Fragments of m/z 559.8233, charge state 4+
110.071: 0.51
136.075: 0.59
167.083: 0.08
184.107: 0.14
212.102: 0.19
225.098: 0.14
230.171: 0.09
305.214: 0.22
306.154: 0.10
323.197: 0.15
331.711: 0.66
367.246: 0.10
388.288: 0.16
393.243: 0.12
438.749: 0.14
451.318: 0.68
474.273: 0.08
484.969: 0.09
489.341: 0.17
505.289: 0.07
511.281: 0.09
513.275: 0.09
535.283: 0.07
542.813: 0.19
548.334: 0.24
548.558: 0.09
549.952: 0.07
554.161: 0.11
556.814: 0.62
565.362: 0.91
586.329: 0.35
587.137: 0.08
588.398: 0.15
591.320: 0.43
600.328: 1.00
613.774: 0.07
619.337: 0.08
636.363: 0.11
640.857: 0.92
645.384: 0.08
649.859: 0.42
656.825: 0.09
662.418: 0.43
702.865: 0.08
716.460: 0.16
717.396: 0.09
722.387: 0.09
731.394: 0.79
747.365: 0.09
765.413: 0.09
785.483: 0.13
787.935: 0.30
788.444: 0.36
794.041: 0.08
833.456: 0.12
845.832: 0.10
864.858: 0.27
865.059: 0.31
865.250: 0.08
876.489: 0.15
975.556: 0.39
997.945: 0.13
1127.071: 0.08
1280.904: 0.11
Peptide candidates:
* (+304.21)-ALVQC(+57.02)VHSVYIPNK(+304.21), 0.99
Modified residues: a TMTpro tag on the N-terminus, carbamidomethylation on C5 and a TMTpro tag on K14; Molecular formula: C89[13C]14H168N22[15N]4O26S; Theoretical neutral mass: 2235.2695 Da; Error: -2.4 ppm; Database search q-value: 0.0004; Precursor neutral mass: 2235.264 Da
Marked peaks: 600.328 -> b_8++, 640.857 -> b_9-H2O++, 565.362 -> y_2, 731.394 -> b_10++, 451.318 -> y_1, 331.711 -> y_3++, 556.814 -> b_7++, 136.075 -> immonium Y, 110.071 -> immonium H, 662.418 -> y_3, 591.320 -> b_8-H2O++, 649.859 -> b_9++, 975.556 -> b_6, 788.444 -> b_11++ 13C, 787.935 -> b_11++, 548.334 -> y_2-NH3, 305.214 -> tag ion, 212.102 -> internal PN, 716.460 -> b_4, 588.398 -> b_3, 876.489 -> b_5, 323.197 -> y_3-NH3++, 225.098 -> internal HS, 184.107 -> internal PN-CO, 722.387 -> b_10-H2O++, 645.384 -> y_3-NH3

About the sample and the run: Sample: Homo sapiens. Experimental condition: run type: fraction series; material: spinal cord tissue; extract: high-pH reversed-phase peptide fraction; fraction: 28. Proteins were digested with trypsin. MS/MS on Orbitrap Astral, fragmentation by HCD.